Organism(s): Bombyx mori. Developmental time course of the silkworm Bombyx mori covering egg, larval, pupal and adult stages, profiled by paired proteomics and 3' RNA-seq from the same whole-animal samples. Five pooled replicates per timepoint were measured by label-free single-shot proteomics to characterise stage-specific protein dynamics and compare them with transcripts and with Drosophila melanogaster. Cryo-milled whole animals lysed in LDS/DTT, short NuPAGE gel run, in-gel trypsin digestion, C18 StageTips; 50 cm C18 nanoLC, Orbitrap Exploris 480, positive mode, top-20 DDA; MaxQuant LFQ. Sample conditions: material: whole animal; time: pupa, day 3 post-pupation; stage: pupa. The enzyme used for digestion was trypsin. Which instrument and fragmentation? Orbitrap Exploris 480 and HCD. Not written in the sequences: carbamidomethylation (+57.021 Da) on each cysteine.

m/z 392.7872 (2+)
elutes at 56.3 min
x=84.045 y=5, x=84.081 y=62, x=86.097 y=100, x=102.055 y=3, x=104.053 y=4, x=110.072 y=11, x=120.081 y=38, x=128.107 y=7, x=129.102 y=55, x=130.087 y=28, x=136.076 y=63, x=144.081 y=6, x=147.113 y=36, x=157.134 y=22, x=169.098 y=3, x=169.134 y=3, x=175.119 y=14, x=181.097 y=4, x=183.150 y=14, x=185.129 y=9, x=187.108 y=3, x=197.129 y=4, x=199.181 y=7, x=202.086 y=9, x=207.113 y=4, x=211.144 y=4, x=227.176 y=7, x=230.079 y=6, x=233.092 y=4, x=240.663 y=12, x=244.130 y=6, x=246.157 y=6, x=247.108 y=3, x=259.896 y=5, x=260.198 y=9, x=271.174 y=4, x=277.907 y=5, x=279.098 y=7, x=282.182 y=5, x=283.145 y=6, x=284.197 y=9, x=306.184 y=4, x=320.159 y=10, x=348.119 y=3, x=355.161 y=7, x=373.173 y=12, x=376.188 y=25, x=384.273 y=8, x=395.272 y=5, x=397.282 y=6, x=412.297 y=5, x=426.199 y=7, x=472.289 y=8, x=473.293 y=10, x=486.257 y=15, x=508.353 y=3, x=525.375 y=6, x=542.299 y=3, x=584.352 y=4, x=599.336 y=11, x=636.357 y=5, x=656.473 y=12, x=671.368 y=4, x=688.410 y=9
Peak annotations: 147.113 -> y1+ +K; 260.198 -> y2+ +L; 656.473 -> y6+; 412.297 -> b4+; 525.375 -> b5+ +L; 129.102 -> y1-H2O+; 130.087 -> y1-NH3+; 169.098 -> b2-NH3+; 282.182 -> b3-NH3+; 508.353 -> b5-NH3+; 384.273 -> p-NH3++; 284.197 -> internal GIL; 397.282 -> internal GILL; 84.081 -> imm(K-NH3); 86.097 -> imm(L/I)
Rank 1: KGILLLK 95%
Mods: none
Theoretical neutral mass: 783.5582 Da
Matched intensity: 44%
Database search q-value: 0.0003
From protein: Mitochondrial fission 1 protein (101738081, A0A8R2ALT6)
Protein's organism: Bombyx mori
Neutral mass: 783.560 Da